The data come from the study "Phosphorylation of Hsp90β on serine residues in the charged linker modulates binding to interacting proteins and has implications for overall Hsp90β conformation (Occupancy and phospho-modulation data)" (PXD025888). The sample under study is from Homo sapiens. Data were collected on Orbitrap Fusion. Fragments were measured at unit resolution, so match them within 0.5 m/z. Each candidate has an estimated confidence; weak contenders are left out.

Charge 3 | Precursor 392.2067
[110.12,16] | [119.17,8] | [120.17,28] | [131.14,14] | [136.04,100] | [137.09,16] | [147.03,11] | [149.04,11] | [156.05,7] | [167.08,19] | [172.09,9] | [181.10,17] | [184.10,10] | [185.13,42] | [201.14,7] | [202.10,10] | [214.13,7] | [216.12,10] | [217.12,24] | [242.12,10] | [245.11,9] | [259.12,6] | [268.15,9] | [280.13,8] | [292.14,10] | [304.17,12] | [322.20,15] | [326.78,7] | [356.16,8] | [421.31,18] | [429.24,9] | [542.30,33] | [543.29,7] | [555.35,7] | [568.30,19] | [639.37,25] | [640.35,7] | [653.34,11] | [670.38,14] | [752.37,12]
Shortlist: {"YQMLAFVHR(+10)": "99%"}
Modifications: a heavy SILAC label on R9
Monoisotopic mass: 1173.5993 Da
Mass error: -0.8 ppm
Matched intensity: 53%
Bond coverage: 7 of 8
Protein's organism: Homo sapiens
Measured neutral mass: 1173.598 Da
Residues whose order the peaks leave open: Y1-Q2
Annotated peaks: [(110.12, "immonium H"), (120.17, "immonium F"), (136.04, "immonium Y"), (167.08, "y1-H2O"), (185.13, "y1"), (214.13, "y5³⁺"), (292.14, "b2"), (304.17, "b5²⁺ or y2-H2O"), (322.20, "y2"), (421.31, "y3"), (568.30, "y4"), (639.37, "y5"), (640.35, "y5 iso1"), (752.37, "y6")]